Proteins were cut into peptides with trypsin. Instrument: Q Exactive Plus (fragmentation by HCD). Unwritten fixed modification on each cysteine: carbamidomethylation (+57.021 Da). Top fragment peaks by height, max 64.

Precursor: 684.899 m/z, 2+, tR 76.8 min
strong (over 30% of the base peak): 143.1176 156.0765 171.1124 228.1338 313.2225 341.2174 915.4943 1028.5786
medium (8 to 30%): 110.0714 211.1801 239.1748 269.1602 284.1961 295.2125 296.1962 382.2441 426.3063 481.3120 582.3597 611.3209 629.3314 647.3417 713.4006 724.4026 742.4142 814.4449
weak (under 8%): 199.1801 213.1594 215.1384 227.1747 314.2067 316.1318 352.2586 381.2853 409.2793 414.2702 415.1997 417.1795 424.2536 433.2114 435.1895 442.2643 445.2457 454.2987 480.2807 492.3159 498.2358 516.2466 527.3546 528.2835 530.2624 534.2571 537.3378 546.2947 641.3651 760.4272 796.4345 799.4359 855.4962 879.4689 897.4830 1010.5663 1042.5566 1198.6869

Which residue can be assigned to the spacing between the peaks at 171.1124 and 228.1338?
Subtraction gives 57.0214, which matches the residue mass of glycine (G) (57.0215).

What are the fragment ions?
156.0765 [y1 +H], 269.1602 [y2 +L], 382.2441 [y3 +L], 481.3120 [y4 +V], 582.3597 [y5 +T], 713.4006 [y6 +M], 814.4449 [y7 +T], 915.4943 [y8 +T], 1028.5786 [y9 +L], 1198.6869 [y11 +GI], 171.1124 [b2 +GL], 228.1338 [b3 +G], 341.2174 [b4 +I], 454.2987 [b5 +L], 796.4345 [y7-H2O], 897.4830 [y8-H2O], 1010.5663 [y9-H2O], 537.3378 [b6-H2O], 143.1176 [a2], 313.2225 [a4], 426.3063 [a5], 199.1801 [int. IL-CO], 213.1594 [int. VL], 215.1384 [int. LT], 227.1747 [int. IL], 284.1961 [int. LGI], 296.1962 [int. TVL-H2O], 314.2067 [int. TVL], 433.2114 [int. TMTV], 435.1895 [int. TTMT], 445.2457 [int. MTVL], 110.0714 [immonium H]

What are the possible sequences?
GLGILTTMTVLLH
Confidence: confident, 99%
Other contenders: none found

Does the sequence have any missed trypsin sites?
No missed cleavages.

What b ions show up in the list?
b2, b3, b4 and b5.